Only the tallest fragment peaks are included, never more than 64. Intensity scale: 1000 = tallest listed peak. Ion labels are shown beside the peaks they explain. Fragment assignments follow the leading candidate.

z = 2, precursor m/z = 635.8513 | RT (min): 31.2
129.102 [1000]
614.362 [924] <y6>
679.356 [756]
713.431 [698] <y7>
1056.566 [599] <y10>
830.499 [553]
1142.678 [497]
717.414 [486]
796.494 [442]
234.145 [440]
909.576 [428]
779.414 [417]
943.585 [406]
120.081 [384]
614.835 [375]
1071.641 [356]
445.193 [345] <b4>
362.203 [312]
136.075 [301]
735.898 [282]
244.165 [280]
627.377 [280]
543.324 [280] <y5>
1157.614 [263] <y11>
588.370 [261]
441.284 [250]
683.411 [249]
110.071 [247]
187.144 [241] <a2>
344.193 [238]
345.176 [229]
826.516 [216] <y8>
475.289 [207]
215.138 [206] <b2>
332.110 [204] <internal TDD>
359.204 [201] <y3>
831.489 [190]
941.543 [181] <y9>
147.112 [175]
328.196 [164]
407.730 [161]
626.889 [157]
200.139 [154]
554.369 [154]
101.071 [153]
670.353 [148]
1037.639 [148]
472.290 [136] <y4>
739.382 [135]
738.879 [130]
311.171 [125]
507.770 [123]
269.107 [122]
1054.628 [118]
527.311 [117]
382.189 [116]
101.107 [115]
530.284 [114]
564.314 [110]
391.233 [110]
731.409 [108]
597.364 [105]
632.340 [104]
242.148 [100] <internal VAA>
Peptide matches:
- ITDDLVAAISPR, probability 0.99
Modifications: none | Formula: C55H95N15O19 | Theoretical neutral mass: 1269.6929 Da | Precursor error: -3.8 ppm | Intensity explained: 26% | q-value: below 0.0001 | Protein: NADPH-dependent 7-cyano-7-deazaguanine reductase (queF, B2UN89) | Taxon: Akkermansia muciniphila

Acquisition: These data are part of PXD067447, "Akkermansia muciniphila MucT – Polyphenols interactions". Sample origin: Akkermansia muciniphila ATCC BAA-835. The sample: strain: MucT (ATCC BAA-835); material: cells; medium: basal medium; treatment: vehicle control; time: 21 h. The proteins were cleaved with trypsin. These are HCD spectra acquired on Orbitrap Exploris 480.